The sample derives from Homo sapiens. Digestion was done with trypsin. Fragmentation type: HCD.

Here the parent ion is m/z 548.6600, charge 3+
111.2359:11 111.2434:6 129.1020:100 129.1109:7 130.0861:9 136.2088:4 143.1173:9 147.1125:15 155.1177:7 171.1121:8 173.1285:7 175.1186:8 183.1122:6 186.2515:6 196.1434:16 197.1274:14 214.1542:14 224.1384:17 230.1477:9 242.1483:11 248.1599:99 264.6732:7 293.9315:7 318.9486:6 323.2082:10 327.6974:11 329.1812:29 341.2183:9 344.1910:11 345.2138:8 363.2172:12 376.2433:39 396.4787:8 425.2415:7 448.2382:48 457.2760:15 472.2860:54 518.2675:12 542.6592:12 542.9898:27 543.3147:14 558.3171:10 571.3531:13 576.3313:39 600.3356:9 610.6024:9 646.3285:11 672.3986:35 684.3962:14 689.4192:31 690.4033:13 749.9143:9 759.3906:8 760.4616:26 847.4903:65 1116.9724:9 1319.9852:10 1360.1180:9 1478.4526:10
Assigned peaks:
147.1125,y1 +K
248.1599,y2 +T
448.2382,y4 +AE
576.3313,y5 +K
689.4192,y6 +I
345.2138,y6(2+)
760.4616,y7 +A
847.4903,y8 +S
242.1483,b2 +QL
341.2183,b3 +V
684.3962,b7
129.1020,y1-18
130.0861,y1-17
230.1477,y2-18
558.3171,y5-18
672.3986,y6-17
224.1384,b2-18
323.2082,b3-18
690.4033,b14-17(2+)
214.1542,a2
542.6592,precursor-18(3+)
542.9898,precursor-17(3+)
329.1812,int(KAE)
344.1910,int(KSGA)
Peptide call: QLVKSGAISAIKAETK
ID confidence: high
Competing matches: n/a
Modified residues: none | Chemical formula: C72H130N20O23 | Bond coverage: 10 of 15 | From protein: Negative elongation factor E (NELFE, P18615) | Residues: 67-82 | Organism: Homo sapiens | Precursor neutral mass: 1642.958 Da